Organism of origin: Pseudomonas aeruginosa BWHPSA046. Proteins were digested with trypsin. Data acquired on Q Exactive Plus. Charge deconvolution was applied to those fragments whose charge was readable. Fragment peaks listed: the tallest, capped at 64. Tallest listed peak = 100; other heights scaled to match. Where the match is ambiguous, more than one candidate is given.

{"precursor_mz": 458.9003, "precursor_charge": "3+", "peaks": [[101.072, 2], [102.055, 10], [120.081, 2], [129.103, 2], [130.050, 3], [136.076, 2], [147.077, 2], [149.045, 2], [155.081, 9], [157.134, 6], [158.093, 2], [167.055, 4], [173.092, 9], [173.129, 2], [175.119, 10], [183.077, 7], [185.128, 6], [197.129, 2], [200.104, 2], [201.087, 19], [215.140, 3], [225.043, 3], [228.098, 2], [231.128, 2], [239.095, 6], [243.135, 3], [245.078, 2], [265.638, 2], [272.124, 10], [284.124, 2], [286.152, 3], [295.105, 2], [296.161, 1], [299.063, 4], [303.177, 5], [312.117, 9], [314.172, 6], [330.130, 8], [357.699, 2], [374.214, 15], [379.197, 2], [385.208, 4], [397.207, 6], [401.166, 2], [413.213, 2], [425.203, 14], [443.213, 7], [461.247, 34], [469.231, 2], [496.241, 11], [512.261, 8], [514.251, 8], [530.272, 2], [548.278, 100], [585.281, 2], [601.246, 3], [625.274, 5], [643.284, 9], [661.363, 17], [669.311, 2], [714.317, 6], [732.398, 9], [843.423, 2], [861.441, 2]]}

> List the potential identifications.
* EAELAEALSSAQR | 0.99

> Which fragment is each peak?
101.072 is imm Q; 102.055 is a(1); 157.134 is LA-CO internal; 158.093 is y(1)-NH3; 173.092 is a(2); 175.119 is y(1); 183.077 is b(2)-H2O; 185.128 is LA internal; 200.104 is AQ internal; 201.087 is b(2); 215.140 is EL-CO internal; 231.128 is y(4) 2+; 243.135 is EL internal; 265.638 is y(5)-H2O 2+; 272.124 is AEA internal; 286.152 is y(2)-NH3; 296.161 is AEL-H2O internal; 303.177 is y(2); 312.117 is b(3)-H2O; 314.172 is AEL internal; 330.130 is b(3); 357.699 is y(7)-H2O 2+; 374.214 is y(3); 385.208 is AELA internal; 425.203 is b(4)-H2O; 443.213 is b(4); 461.247 is y(4); 496.241 is b(5)-H2O; 514.251 is b(5); 530.272 is y(5)-H2O; 548.278 is y(5); 661.363 is y(6); 732.398 is y(7); 861.441 is y(8)

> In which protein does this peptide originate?
Biotin carboxylase (F7R07_16550, A0A643I4R2), residues 180 to 192 (shared; other genes: 8).

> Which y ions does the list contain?
y1, y2, y3, y4, y5, y6, y7 and y8.

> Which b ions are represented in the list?
b2, b3, b4 and b5.

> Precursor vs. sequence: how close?
Theoretical m/z 458.9002; mass error +0.3 ppm.